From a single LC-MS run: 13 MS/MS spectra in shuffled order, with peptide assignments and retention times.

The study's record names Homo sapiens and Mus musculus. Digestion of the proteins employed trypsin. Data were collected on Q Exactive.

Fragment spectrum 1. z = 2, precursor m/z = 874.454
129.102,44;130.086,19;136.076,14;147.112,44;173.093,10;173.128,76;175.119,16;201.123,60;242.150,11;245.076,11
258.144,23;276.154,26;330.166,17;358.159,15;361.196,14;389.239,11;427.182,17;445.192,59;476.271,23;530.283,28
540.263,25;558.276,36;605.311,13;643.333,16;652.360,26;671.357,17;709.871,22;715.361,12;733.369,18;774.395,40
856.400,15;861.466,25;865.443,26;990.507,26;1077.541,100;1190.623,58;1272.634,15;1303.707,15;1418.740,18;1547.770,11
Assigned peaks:
129.102 y1-18
130.086 y1-17
147.112 y1
173.128 a2
201.123 b2
245.076 int(ED)
258.144 y2-18
276.154 y2
330.166 b3
358.159 int(LED)
389.239 y3
427.182 b4-18
445.192 b4
476.271 y4
530.283 a5
540.263 b5-18
558.276 b5
605.311 y5
652.360 y11(2+)
671.357 b6
709.871 y12(2+)
715.361 y6-18
733.369 y6
774.395 y13(2+)
861.466 y7
865.443 p-18(2+)
990.507 y8
1077.541 y9
1190.623 y10
1272.634 b11
1303.707 y11
1418.740 y12
1547.770 y13
Candidates:
- SLEDLLSEKQESLEK (0.99)
RT (min): 105.1

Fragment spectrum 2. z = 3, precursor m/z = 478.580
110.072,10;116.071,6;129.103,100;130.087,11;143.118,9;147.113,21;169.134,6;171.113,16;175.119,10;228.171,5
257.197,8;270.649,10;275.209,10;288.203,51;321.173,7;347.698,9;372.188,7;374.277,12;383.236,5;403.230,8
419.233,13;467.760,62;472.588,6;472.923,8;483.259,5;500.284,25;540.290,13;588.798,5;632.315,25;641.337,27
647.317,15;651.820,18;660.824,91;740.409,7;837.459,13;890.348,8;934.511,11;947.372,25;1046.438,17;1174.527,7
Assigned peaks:
129.103 y1-18
130.087 y1-17
143.118 a2
147.113 y1
171.113 b2
275.209 y2
374.277 y3
588.798 y10(2+)
632.315 y11(2+)
651.820 y12-18(2+)
660.824 y12(2+)
Candidates:
- LGSSERDAEDVKK (0.99)
Another precursor seems to contribute: KKQDPPVTHDLR, 3+, precursor 478.60. Ions: y1 175.119, b2 257.197, y2 288.203, y3 403.230, b4 500.284, y4 540.290, y5 641.337, y6 740.409, y7 837.459, y8 934.511
RT (min): 26.4

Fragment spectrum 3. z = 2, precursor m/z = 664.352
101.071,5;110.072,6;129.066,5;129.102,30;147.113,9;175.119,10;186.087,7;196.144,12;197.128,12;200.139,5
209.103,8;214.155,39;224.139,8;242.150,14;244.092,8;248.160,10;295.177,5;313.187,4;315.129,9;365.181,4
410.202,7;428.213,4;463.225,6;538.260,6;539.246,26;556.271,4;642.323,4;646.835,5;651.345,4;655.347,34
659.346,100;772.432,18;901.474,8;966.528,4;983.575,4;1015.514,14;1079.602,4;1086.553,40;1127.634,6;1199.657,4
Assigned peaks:
101.071 a1
175.119 y1
186.087 int(AN)
197.128 int(PV)
214.155 a2
224.139 b2-18
242.150 b2
244.092 int(NE)
295.177 b3-18
313.187 b3
315.129 int(ANE)
410.202 b4-17
428.213 int(IANE)
463.225 y4
538.260 b5-18
539.246 b5-17
556.271 b5
642.323 y6-17
651.345 b6-18
655.347 p-18(2+)
659.346 y6
772.432 y7
901.474 y8
1015.514 y9
1086.553 y10
Candidates:
- QIANEIPVSSNR (0.99)
RT (min): 63.2

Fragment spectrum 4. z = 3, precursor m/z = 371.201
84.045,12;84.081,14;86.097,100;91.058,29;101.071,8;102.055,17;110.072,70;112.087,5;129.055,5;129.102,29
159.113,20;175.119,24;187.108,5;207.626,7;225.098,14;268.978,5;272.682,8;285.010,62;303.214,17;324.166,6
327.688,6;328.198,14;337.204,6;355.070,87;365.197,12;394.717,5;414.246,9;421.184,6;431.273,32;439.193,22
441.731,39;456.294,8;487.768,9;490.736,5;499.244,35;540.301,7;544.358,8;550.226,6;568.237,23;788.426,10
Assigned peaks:
84.045 imm E-18
84.081 imm K-17
86.097 imm L/I
101.071 imm Q
102.055 imm E
110.072 imm H
112.087 imm R-17
159.113 int(SV-28)
175.119 y1
187.108 int(SV)
207.626 y3-17(2+)
225.098 b2
272.682 y4(2+)
303.214 y2
324.166 b3
328.198 y5-18(2+)
337.204 y5(2+)
365.197 p-18(3+)
394.717 y6(2+)
414.246 y3-17
421.184 b4-18
431.273 y3
439.193 b4
487.768 y8(2+)
544.358 y4
550.226 b5-18
568.237 b5
788.426 y6
Candidates:
- HSVDELQKR (0.99)
RT (min): 26.8

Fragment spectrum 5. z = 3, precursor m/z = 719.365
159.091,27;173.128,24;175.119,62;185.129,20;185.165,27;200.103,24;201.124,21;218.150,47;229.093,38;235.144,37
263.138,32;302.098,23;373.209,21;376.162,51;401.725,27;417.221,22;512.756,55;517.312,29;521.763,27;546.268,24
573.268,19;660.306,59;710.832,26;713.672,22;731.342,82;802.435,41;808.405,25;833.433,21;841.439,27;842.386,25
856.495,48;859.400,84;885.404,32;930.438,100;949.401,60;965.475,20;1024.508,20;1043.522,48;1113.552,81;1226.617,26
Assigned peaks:
175.119 y1
185.129 int(AL)
200.103 int(AQ)
417.221 y3
512.756 b9-18(2+)
521.763 b9(2+)
546.268 y4
660.306 y5
731.342 y6
841.439 b7
859.400 y7
930.438 y8
1024.508 b9-18
1043.522 y9
1113.552 b10
Candidates:
- LRELEAENSALAQANENQR (0.99)
RT (min): 72.2

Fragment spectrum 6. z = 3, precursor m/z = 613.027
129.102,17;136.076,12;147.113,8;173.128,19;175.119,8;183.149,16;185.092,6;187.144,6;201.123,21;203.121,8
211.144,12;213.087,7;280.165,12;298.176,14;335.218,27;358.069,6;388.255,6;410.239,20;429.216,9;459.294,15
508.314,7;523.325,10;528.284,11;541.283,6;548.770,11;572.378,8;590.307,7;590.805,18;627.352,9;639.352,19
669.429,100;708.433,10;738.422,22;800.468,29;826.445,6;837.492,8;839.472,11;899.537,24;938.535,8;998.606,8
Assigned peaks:
129.102 y1-18
147.113 y1
173.128 a2
183.149 int(PL-28)
185.092 int(SP)
201.123 b2
211.144 int(PL)
280.165 b3-18
298.176 b3
335.218 y6(2+)
388.255 y3
410.239 int(PLAQ)
429.216 int(PSLM)
459.294 y4
508.314 b5
523.325 int(PLAQI)
528.284 int(PSLMV)
572.378 y5
627.352 int(PSLMVV)
639.352 int(PLPSLM)
669.429 y6
708.433 b7
800.468 y7
839.472 b8
899.537 y8
938.535 b9
998.606 y9
Candidates:
- LSPLPSLMVVMPLAQIK (0.99)
RT (min): 138.8

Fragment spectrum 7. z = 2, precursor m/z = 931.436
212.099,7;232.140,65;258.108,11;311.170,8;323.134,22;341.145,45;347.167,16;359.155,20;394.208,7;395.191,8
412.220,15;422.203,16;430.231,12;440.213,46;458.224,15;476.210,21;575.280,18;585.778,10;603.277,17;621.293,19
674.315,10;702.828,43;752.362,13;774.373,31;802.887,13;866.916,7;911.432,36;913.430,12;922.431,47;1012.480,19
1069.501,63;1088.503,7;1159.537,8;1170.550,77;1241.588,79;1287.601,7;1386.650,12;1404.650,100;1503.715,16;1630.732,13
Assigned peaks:
232.140 y2
258.108 b3
341.145 b4-18
347.167 y3
359.155 b4
430.231 a5
440.213 b5-18
458.224 b5
476.210 y4
575.280 y5
585.778 y11(2+)
603.277 b6-18
621.293 b6
674.315 b7-18
702.828 y13(2+)
752.362 y14(2+)
774.373 y7
802.887 y15(2+)
866.916 y17(2+)
911.432 y8
922.431 p-18(2+)
1012.480 y9
1069.501 y10
1088.503 b11
1159.537 b12
1170.550 y11
1241.588 y12
1287.601 b13
1404.650 y13
1503.715 y14
1630.732 b16
Candidates:
- EGATVYATGTHAQVEDGR (0.99)
RT (min): 52.4

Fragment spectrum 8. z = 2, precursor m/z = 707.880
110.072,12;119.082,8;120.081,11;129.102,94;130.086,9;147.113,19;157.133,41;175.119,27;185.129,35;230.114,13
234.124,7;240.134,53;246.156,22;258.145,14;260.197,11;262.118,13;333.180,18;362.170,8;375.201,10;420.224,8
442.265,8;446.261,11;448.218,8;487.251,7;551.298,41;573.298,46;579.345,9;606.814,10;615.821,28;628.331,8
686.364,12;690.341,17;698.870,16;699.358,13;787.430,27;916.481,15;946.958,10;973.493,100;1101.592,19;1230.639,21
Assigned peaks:
157.133 a2
175.119 y1
185.129 b2
240.134 int(EK-18)
246.156 y2
258.145 int(EK)
375.201 y3
442.265 b4
487.251 y9(2+)
551.298 y10(2+)
573.298 y5
606.814 y11-18(2+)
615.821 y11(2+)
628.331 b6
698.870 p-18(2+)
787.430 y7
916.481 y8
973.493 y9
1101.592 y10
1230.639 y11
Candidates:
- AIEKGETLPTEAR (0.99)
RT (min): 47.4

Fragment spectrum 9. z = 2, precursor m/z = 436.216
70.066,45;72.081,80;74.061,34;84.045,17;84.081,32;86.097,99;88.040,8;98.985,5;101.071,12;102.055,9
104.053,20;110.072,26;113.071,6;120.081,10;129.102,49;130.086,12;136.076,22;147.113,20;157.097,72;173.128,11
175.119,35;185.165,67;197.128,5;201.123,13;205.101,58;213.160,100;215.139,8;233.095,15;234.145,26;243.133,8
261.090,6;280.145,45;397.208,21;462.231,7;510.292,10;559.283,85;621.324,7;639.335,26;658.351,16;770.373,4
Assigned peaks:
74.061 a1
84.045 imm E-18
84.081 imm K-17
86.097 imm L/I
102.055 imm E
104.053 imm M
129.102 y1-18
130.086 y1-17
136.076 imm Y
147.113 y1
205.101 a2
233.095 b2
234.145 y2
397.208 y3
510.292 y4
621.324 y5-18
639.335 y5
770.373 y6
Candidates:
- TMEIYSK (0.99)
RT (min): 47.6

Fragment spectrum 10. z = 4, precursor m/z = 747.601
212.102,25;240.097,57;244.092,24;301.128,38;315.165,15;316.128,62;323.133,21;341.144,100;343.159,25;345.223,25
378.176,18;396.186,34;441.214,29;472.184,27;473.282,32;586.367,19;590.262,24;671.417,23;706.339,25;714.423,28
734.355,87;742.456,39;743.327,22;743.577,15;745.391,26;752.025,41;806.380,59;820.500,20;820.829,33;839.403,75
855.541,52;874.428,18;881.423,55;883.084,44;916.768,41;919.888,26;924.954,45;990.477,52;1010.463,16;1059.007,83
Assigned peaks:
212.102 a2
240.097 b2
244.092 int(DQ)
301.128 int(YH)
323.133 b3-18
341.144 b3
343.159 int(VDQ)
345.223 y3
472.184 b4
473.282 y4
586.367 y5
706.339 y17(3+)
714.423 y6
745.391 y12(2+)
752.025 y18(3+)
806.380 y19(3+)
839.403 y20(3+)
874.428 y14(2+)
883.084 y21(3+)
916.768 y22(3+)
924.954 y15(2+)
990.477 y16(2+)
1059.007 y17(2+)
Candidates:
- [Gln->pyro-Glu]-QQTMVYHHMTEEERFEVDQLQGLR (0.99)
RT (min): 119.0

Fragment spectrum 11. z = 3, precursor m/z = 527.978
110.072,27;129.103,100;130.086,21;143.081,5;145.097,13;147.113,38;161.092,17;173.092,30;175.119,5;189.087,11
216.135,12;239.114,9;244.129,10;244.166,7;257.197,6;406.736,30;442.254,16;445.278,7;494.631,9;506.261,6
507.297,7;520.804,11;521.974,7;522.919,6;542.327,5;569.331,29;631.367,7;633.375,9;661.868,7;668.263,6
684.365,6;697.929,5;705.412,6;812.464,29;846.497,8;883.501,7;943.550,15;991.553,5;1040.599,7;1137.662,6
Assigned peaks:
129.103 y1-18
130.086 y1-17
147.113 y1
161.092 a2
189.087 b2
445.278 b4
507.297 int(PPPSK)
520.804 y9(2+)
521.974 p-18(3+)
542.327 b5
569.331 y10(2+)
631.367 y5
633.375 y11(2+)
661.868 b12(2+)
846.497 y7
943.550 y8
1040.599 y9
1137.662 y10
Candidates:
- TSKKPPPSKEELLK (0.99)
RT (min): 27.3

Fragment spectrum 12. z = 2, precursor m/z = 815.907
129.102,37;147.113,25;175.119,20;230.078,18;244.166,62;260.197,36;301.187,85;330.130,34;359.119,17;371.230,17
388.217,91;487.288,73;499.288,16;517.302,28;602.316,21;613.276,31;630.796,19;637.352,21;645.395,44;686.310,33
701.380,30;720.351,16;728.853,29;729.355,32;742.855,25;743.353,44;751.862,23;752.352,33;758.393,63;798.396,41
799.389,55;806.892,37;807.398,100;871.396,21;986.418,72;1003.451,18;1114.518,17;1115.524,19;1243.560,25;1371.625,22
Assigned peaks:
129.102 y1-18
147.113 y1
230.078 b2
260.197 y2
359.119 b3
371.230 y3-17
499.288 y4-18
517.302 y4
613.276 b10-18(2+)
645.395 y5
686.310 b11(2+)
701.380 y11(2+)
742.855 b12(2+)
743.353 b12(2+) M+1
758.393 y12(2+)
806.892 p-18(2+)
807.398 p-17(2+)
871.396 b7
986.418 b8
1114.518 b9
1115.524 b9 M+1
1243.560 b10
1371.625 b11
Candidates:
- DNELRENDKEQLK (0.99)
RT (min): 35.9

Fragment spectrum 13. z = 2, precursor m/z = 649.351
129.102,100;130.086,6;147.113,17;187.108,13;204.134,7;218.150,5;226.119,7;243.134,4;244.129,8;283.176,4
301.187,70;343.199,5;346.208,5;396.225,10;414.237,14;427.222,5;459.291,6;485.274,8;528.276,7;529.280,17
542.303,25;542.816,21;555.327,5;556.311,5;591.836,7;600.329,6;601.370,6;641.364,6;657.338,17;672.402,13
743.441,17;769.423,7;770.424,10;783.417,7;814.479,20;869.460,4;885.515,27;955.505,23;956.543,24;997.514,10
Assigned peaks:
129.102 y1-18
130.086 y1-17
147.113 y1
187.108 a2
204.134 y2
226.119 int(GAP)
283.176 y3-18
301.187 y3
343.199 b3
528.276 b5
529.280 y5
542.303 y11(2+)
591.836 y12(2+)
641.364 b6
657.338 y7
769.423 b8
770.424 y8
955.505 y10
997.514 b10
Candidates:
- DVKGQIGAPMPGK (0.99)
Another precursor seems to contribute: VDKAAAAAAALQAK, 2+, precursor 649.88. Ions: y2 218.150, y3 346.208, b4 414.237, y4 459.291, b5 485.274, b6 556.311, y6 601.370, y7 672.402, y8 743.441, y9 814.479, y10 885.515
RT (min): 55.7